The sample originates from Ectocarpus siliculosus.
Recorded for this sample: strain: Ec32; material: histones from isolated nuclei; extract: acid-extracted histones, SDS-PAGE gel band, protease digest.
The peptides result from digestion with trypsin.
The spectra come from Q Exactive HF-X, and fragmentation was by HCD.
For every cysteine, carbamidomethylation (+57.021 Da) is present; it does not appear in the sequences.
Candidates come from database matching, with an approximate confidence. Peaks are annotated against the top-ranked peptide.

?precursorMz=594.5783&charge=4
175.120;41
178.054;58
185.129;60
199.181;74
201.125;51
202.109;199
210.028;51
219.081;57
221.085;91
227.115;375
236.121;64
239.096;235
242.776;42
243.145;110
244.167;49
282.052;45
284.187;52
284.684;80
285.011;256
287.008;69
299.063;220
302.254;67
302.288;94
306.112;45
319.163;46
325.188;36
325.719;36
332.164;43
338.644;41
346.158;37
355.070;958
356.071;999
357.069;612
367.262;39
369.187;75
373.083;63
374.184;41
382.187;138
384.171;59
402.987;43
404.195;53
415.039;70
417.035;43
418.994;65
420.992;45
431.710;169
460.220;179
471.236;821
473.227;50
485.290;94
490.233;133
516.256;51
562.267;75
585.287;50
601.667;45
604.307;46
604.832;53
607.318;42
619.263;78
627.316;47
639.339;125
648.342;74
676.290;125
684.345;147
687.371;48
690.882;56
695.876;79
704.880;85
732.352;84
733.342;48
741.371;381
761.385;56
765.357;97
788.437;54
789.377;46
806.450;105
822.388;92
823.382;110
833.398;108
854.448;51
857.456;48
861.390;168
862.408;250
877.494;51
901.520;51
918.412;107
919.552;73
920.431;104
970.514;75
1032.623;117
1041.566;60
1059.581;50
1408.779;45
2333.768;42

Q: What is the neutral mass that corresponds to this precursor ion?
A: In daltons, 2374.284, from (m/z − 1.00728) × 4.

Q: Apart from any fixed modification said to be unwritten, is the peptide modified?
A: Yes, it is modified: oxidation on M3.

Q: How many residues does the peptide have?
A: The peptide is 24 residues long.

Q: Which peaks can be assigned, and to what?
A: 185.129 [b2], 227.115 [y2], 236.121 [y4^2], 306.112 [int. AM(+15.99)S], 332.164 [b3], 374.184 [y3], 382.187 [int. PFH], 471.236 [y4], 490.233 [b5], 604.832 [b12^2], 627.316 [y6], 639.339 [b13-18^2], 648.342 [b13^2], 684.345 [y7], 695.876 [b14-18^2], 704.880 [b14^2], 741.371 [y8], 854.448 [y9], 1408.779 [b14]

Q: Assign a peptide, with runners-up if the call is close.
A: LAM(+15.99)SAIGGLIHQSLLLGGGVPFHA, high, 99%

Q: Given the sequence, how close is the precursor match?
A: Referenced to the computed m/z of 594.5781, the error is +0.4 ppm.

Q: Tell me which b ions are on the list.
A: b2, b3, b5, b12, b13 and b14.

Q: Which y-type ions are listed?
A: y2, y3, y4, y6, y7, y8 and y9.

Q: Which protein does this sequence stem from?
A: Light harvesting complex protein (LHCP4, D8LCR7), residues 211 to 234.